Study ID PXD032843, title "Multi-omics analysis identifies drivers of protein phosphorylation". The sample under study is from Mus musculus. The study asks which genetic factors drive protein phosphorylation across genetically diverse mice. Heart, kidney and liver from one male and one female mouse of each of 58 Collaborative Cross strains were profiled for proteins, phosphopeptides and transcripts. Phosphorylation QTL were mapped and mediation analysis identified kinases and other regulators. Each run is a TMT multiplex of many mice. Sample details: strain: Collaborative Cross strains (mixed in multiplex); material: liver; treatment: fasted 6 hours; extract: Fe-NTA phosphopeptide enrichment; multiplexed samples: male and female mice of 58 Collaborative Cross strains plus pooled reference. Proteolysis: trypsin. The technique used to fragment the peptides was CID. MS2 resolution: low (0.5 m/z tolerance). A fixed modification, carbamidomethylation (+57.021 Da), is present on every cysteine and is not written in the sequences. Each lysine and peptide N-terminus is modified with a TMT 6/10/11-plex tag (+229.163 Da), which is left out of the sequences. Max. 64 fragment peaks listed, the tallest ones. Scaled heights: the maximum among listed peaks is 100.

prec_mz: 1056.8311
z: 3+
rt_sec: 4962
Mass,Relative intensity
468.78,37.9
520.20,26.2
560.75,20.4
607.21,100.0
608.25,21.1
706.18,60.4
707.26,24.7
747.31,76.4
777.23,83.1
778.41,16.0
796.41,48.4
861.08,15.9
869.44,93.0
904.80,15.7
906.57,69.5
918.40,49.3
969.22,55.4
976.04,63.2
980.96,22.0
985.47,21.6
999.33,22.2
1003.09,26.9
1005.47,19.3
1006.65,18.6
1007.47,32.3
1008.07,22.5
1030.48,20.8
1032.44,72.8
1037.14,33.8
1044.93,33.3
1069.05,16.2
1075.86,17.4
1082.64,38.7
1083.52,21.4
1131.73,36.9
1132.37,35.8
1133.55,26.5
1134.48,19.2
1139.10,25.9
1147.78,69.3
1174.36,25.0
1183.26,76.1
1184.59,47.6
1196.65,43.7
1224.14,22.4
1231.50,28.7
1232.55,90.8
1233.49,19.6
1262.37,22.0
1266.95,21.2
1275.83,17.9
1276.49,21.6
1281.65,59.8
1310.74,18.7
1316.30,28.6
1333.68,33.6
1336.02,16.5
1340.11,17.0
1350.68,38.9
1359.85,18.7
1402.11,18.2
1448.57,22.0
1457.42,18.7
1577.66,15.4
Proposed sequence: S[Phospho]KFDSDEEDEDAENLEAVSSGK
Certainty: moderate
Other candidates: SKFDS[Phospho]DEEDEDAENLEAVSSGK [very low]
Too few site-determining ions to place the modification firmly.
Peak annotations, taking the likeliest candidate:
y3: 520.20
y4: 607.21
y5: 706.18
y6: 777.23
y7: 906.57
y10: 1262.37
y11: 1333.68
y12: 1448.57
y13: 1577.66
y16^2+: 976.04
b9^2+: 796.41
b10^2+: 861.08
b14^2+: 1075.86
b15^2+: 1131.73
b16^2+: 1196.65
b18^2+: 1281.65
b4-17: 999.33
b5-98: 1005.47
b6-98^2+: 560.75
b9-98^2+: 747.31
b11-98^2+: 869.44
b12-98^2+: 904.80
b13-98^2+: 969.22
b16-98^2+: 1147.78
b17-98^2+: 1183.26
b19-98^2+: 1276.49
b11^2+ or b4-98: 918.40
y4 isotope: 608.25
y5 isotope: 707.26
y6 isotope: 778.41